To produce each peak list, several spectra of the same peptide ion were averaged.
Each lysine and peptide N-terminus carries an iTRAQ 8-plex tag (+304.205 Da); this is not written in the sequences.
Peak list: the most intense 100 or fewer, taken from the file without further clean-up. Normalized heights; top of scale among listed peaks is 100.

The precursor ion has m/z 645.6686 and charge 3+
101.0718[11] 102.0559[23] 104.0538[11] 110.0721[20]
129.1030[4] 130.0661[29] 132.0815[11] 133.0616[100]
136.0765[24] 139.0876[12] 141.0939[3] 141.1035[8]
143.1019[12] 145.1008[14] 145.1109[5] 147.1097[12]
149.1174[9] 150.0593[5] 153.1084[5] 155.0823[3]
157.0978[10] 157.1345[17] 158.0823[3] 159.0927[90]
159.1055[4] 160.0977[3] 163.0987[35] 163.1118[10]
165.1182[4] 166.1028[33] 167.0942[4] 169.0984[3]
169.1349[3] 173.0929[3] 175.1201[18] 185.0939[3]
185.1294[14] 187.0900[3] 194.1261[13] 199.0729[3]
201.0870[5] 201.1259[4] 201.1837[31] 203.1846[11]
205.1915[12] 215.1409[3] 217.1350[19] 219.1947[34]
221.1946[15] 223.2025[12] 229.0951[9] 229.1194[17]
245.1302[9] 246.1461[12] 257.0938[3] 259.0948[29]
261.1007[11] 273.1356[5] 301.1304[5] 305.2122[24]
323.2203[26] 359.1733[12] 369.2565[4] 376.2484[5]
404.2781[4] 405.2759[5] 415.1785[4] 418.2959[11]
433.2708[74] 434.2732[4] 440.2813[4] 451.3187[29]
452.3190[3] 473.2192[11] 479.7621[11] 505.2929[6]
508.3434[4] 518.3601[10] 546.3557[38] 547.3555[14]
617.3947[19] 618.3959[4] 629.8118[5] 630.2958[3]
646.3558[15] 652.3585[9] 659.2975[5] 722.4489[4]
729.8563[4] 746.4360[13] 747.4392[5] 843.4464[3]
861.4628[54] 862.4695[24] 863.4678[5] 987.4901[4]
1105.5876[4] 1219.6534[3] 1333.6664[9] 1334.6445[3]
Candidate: QLAEDPFNNWVALN
Match confidence: high, 99%
Modifications: only the fixed ones; Elemental formula: C81[13C]7H131N22[15N]O26; Theoretical neutral mass: 1933.9841 Da; Order not fixed by the main ion series: P6-F7, W10-A12
Fragment ions: y1 +N 133.06 | y2 +L 246.15 | b1 +Q 433.27 | b2 +L 546.36 | b3 +A 617.39 | b4 +E 746.44 | b5 +D 861.46 | b7 +PF 1105.59 | b9 +NN 1333.67 | y2-NH3 229.12 | b5-H2O 843.45 | a1 405.28 | a2 518.36 | internal PFN 359.17 | internal NNW 415.18 | internal PFNN 473.22 | internal PFNNW 659.30 | immonium Q 101.07 | immonium E 102.06 | immonium W 159.09 | intact tag 305.21 | immonium W 13C 160.10 | b1 13C 434.27 | b2 13C 547.36 | b3 13C 618.40 | b4 13C 747.44 | b5 13C 862.47 | b5 13C2 863.47

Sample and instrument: Material from Escherichia coli was analysed. Fragment ions were generated by HCD.